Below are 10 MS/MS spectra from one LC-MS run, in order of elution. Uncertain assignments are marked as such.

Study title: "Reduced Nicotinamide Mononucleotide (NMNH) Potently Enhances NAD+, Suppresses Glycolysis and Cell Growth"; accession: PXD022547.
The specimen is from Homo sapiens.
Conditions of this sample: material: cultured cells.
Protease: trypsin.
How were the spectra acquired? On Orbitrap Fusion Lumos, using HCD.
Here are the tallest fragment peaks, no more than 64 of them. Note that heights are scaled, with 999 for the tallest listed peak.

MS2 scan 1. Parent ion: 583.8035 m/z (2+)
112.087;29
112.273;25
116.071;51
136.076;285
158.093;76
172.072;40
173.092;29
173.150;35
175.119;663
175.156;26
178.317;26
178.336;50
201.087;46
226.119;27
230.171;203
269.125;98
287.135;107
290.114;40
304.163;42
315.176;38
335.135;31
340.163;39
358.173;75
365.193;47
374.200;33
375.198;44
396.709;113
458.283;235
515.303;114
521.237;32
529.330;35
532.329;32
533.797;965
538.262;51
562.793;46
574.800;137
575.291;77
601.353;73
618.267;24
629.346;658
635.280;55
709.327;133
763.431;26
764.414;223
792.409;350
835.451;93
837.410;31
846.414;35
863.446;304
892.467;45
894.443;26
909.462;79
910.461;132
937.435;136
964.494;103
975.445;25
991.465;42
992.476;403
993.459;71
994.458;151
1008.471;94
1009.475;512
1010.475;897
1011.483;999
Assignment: unassigned
Neutral mass: 1165.592 Da

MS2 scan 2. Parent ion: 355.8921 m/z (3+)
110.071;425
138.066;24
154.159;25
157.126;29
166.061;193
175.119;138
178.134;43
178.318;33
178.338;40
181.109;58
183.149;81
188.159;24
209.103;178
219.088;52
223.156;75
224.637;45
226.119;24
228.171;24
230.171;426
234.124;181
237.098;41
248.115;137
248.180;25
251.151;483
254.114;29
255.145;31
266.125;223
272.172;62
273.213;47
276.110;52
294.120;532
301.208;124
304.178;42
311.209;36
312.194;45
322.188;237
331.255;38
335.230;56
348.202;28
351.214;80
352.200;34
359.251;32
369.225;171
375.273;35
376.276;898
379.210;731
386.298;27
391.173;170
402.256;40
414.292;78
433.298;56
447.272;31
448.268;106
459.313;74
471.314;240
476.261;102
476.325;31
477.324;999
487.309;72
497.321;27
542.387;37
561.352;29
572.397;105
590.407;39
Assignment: (+229.16)-LSGPLPPR (about even, 45%)
Neutral mass: 1064.654 Da
Peak labels: 175.119 y1, 230.171 tag ion, 255.145 y2-NH3, 272.172 y2, 351.214 y3-H2O, 352.200 y3-NH3, 369.225 y3, 459.313 a3, 487.309 b3

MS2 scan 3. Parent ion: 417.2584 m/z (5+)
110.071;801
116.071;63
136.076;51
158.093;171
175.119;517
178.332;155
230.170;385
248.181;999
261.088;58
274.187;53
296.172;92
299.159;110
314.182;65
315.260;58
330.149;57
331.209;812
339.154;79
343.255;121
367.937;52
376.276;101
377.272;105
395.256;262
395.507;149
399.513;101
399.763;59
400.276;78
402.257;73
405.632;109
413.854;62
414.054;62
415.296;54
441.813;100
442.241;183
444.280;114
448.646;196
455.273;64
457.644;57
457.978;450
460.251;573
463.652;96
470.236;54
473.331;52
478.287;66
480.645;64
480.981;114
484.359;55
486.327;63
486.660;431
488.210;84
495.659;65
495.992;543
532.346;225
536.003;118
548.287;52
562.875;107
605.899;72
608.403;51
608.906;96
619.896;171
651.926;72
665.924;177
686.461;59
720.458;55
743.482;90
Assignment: unknown
Neutral mass: 2081.256 Da

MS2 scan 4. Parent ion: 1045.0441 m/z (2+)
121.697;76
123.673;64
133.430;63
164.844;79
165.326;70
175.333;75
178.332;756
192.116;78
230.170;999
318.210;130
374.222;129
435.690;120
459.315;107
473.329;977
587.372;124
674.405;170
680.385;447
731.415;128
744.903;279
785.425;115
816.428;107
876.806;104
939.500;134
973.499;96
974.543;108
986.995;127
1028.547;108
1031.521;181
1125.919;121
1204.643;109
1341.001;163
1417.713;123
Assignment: (+229.16)-GGPMRGGPGPGPGPYHRGR (about even, 60%)
Neutral mass: 2088.074 Da
Peak labels: 230.170 tag ion, 785.425 b6, 939.500 b8

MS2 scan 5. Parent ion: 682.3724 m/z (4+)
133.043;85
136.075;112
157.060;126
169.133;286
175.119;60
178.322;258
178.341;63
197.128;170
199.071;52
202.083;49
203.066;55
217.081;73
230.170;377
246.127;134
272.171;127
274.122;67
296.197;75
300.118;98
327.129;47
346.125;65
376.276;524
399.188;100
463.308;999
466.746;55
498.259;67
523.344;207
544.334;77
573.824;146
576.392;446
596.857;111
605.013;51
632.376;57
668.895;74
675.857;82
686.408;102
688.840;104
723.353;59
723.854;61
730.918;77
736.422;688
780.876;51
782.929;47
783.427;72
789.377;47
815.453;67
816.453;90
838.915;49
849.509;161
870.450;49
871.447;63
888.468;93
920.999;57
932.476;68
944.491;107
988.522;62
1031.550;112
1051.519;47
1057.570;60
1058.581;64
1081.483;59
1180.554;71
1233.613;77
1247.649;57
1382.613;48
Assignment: no reliable match
Neutral mass: 2725.460 Da

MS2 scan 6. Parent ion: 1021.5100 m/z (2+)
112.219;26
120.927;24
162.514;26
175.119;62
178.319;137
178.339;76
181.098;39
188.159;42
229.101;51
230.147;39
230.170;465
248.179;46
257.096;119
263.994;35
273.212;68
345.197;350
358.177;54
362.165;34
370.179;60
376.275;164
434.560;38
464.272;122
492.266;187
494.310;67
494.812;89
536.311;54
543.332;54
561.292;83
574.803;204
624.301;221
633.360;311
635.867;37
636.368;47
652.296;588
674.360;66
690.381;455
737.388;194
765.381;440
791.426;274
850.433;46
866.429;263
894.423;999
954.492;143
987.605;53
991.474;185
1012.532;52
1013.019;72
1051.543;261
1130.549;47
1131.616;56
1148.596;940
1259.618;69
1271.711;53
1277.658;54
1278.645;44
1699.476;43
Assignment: not identified
Neutral mass: 2041.005 Da

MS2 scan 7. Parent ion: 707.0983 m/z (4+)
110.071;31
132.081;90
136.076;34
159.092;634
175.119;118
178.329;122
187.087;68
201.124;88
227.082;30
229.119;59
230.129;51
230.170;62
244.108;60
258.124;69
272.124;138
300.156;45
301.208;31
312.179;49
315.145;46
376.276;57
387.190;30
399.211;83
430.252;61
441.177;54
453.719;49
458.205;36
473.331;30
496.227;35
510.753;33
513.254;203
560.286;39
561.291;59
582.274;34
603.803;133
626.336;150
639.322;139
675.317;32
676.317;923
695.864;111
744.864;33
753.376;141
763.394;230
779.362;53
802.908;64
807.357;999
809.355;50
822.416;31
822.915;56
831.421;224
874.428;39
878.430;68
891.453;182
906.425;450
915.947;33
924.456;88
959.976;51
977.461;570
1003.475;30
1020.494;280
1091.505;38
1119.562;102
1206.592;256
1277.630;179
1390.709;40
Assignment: unassigned
Neutral mass: 2824.364 Da
Seems to contain ions of: (+229.16)-AEMDMVAWGVDLASVEQHINSHR/4 at m/z 706.85, with 175.119 y1, 312.179 y2, 399.211 y3, 430.252 b2, 513.254 y4, 561.291 b3, 626.336 y5, 676.317 b4, 763.394 y6, 807.357 b5, 891.453 y7, 906.425 b6, 977.461 b7, 1020.494 y8, 1119.562 y9, 1206.592 y10, 1277.630 y11

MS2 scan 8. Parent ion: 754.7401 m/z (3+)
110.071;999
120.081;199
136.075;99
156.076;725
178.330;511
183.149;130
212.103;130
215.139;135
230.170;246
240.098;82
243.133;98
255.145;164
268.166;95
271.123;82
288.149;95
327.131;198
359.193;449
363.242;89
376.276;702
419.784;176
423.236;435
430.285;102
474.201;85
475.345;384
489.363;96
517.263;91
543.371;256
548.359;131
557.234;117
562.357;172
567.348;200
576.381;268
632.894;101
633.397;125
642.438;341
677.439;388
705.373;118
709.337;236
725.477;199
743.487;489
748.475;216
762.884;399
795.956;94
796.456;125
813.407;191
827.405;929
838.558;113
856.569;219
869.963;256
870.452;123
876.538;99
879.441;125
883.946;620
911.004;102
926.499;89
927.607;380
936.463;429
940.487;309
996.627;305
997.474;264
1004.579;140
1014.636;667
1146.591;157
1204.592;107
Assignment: not identified
Neutral mass: 2261.198 Da

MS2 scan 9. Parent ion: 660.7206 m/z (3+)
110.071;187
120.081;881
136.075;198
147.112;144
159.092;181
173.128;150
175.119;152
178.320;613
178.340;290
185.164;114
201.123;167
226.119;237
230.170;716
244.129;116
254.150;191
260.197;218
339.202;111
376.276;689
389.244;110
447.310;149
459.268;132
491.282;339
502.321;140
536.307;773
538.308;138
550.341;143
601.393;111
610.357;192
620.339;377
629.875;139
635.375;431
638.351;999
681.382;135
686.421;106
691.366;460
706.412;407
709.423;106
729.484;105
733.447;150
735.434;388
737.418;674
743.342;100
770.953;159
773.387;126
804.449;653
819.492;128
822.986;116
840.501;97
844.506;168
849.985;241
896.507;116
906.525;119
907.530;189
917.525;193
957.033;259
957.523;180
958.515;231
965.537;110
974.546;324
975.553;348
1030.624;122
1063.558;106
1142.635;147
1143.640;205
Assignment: no reliable match
Neutral mass: 1979.140 Da

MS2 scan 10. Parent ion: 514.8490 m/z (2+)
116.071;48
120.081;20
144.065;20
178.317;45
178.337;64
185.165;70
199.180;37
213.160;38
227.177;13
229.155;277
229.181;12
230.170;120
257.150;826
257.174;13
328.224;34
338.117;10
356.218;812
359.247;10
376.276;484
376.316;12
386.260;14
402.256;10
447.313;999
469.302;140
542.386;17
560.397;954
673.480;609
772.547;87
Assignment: unassigned
Neutral mass: 1027.683 Da